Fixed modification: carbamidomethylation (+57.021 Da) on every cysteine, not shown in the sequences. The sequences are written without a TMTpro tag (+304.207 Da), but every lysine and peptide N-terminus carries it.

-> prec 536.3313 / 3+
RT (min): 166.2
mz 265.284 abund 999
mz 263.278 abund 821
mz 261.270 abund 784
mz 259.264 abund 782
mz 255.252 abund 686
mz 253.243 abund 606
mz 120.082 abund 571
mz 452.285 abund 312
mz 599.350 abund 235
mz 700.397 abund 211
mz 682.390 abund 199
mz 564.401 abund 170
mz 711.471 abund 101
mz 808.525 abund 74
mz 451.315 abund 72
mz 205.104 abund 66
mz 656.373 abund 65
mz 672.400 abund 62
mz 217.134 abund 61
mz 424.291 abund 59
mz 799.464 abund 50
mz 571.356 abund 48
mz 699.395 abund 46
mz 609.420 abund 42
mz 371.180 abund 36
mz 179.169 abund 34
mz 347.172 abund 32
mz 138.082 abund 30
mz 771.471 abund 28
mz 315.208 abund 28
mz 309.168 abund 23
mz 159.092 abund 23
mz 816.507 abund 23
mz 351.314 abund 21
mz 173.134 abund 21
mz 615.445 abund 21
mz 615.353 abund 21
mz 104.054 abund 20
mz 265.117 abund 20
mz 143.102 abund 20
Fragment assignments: 451.315: y1 +K | 564.401: y2 +L | 711.471: y3 +F | 808.525: y4 +P | 452.285: b1 +F | 599.350: b2 +F | 700.397: b3 +T | 799.464: b4 +V | 682.390: b3-H2O | 424.291: a1 | 571.356: a2 | 672.400: a3 | 771.471: a4 | 120.082: immonium F
Plausible peptides:
- FFTVPFLK 99%
Modifications: only the fixed ones
Elemental formula: C69[13C]14H125N11[15N]4O16
Intensity explained: 29%
Backbone bonds with an ion: 7 of 7
Observed mass: 1605.972 Da

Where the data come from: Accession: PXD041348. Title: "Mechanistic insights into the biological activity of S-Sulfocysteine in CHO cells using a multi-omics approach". The sample was prepared from Cricetulus griseus. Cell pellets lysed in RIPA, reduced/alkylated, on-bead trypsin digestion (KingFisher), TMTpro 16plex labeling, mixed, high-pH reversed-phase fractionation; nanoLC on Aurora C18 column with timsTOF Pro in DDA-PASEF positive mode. Recorded for this sample: run type: fraction series; strain: CHO-K1 GS; material: cells; extract: tryptic peptides, high pH reversed-phase fraction; fraction: fraction 4. The enzyme used for digestion was trypsin. Instrument | timsTOF Pro.